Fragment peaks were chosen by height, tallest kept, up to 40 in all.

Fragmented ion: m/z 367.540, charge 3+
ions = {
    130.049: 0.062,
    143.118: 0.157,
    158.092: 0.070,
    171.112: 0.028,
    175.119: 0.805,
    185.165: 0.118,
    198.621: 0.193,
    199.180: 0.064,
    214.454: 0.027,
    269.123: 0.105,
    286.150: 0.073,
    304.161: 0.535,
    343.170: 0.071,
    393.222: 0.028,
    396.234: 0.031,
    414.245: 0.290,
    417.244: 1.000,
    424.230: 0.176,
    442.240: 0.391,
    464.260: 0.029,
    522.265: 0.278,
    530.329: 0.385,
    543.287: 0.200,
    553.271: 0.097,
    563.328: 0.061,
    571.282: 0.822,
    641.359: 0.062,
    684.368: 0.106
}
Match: ERGVELLER
Estimated probability: 0.99
Molecular formula: C46H81N15O16
Calculated monoisotopic mass: 1099.5986 Da
Explained intensity: 83%
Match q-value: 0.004
Stretches of unproven order: E1-R2
Peak identities:
* 158.092 = y(1)-NH3
* 175.119 = y(1)
* 269.123 = b(2)-NH3
* 286.150 = b(2)
* 304.161 = y(2)
* 343.170 = b(3)
* 414.245 = a(4)
* 417.244 = y(3)
* 424.230 = b(4)-H2O
* 442.240 = b(4)
* 530.329 = y(4)
* 543.287 = a(5)
* 553.271 = b(5)-H2O
* 571.282 = b(5)
* 641.359 = y(5)-H2O
* 684.368 = b(6)

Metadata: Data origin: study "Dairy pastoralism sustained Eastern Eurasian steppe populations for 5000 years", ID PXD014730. Sample details: organism: Homo sapiens (ancient); material: dental calculus; extract: demineralized, SP3 protein extraction. Enzyme used for proteolysis: trypsin. The peptides were measured on Q Exactive.